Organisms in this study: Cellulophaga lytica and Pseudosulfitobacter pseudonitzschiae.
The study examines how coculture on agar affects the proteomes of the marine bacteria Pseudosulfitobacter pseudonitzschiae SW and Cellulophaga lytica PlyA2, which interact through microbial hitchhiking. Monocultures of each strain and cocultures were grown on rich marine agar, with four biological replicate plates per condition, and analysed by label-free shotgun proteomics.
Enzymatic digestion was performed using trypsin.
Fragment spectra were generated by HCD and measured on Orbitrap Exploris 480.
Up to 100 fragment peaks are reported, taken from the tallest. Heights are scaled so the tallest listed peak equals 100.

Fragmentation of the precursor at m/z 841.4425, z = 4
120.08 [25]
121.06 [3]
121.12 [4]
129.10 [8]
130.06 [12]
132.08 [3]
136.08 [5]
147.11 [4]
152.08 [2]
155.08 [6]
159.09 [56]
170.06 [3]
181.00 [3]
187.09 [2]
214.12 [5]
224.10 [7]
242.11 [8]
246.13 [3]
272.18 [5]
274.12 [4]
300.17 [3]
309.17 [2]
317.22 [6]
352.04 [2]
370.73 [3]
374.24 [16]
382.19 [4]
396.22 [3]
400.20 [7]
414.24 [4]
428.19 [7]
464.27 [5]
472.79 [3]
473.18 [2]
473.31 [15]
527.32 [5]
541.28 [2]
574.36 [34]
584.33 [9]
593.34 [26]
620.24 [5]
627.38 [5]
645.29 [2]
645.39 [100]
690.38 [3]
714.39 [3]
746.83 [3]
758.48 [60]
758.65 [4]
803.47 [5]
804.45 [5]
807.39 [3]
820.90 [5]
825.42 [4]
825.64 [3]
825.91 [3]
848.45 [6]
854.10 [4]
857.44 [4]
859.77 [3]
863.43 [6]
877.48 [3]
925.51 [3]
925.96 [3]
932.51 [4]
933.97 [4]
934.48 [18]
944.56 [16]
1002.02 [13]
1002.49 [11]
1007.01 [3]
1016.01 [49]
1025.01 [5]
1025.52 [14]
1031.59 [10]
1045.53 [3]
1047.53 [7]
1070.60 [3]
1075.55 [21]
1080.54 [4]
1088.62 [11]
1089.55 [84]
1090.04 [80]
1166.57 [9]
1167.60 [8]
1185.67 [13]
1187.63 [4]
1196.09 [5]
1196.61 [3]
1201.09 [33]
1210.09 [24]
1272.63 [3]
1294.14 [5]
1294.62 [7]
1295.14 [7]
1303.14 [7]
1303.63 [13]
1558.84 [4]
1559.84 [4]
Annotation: y1 +K at 147.11, y3 +GL at 317.22, y4 +G at 374.24, y5 +V at 473.31, y6 +T at 574.36, y7 +A at 645.39, y8 +L at 758.48, y9 +W at 944.56, y9^2 at 472.79, y10 +S at 1031.59, y11 +G at 1088.62, y12 +P at 1185.67, y12^2 at 593.34, y24^3 at 854.10, b4 at 414.24, b5 +L at 527.32, b6 +Y at 690.38, b7 +L at 803.47, b8 +E at 932.51, b9 +D at 1047.53, b14 at 1558.84, b15^2 +H at 848.45, b17^2 +GD at 934.48, b18^2 +Y at 1016.01, b19^2 +F at 1089.55, b21^2 +PG at 1166.57, b22^2 +S at 1210.09, b23^2 +W at 1303.14, y1-18 at 129.10, y7-18 at 627.38, y8-18^2 at 370.73, y9-17^2 at 464.27, y11-18 at 1070.60, y12-18^2 at 584.33, y16-18^2 at 825.42, y16-17^2 at 825.91, b4-18 at 396.22, b17-17^2 at 925.96, b18-18^2 at 1007.01, b19-18^2 at 1080.54, b22-18^2 at 1201.09, b23-18^2 at 1294.14, b23-17^2 at 1294.62, internal-PG at 155.08, internal-VGG at 214.12, internal-PGS-18 at 224.10, internal-PGS at 242.11, internal-SW-28 at 246.13, internal-WL-28 at 272.18, internal-SW at 274.12, internal-WL at 300.17, internal-PGSW at 428.19, internal-HGDY at 473.18, internal-PGSWL at 541.28, immonium F at 120.08, immonium Y at 136.08, immonium W at 159.09, b23^2 iso1 at 1303.63, b14 iso1 at 1559.84
Assignment: KLGDLYLEDGDILLHGDYFPGSWLATVGGLK
Certainty: almost certain
Mods: none | Molecular formula: C157H236N36O46 | Calculated monoisotopic mass: 3361.7234 Da | Precursor mass error: +5.2 ppm | Bonds covered: 21 of 30 | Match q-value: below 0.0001 | Source protein: Aminoglycoside phosphotransferase (Celly_1374, F0RHT7) | Residues: 207-237 | Species: Cellulophaga lytica | Neutral mass: 3361.741 Da | Residues whose order the peaks leave open: K1-D4, G10-L14, G16-D17, G29-L30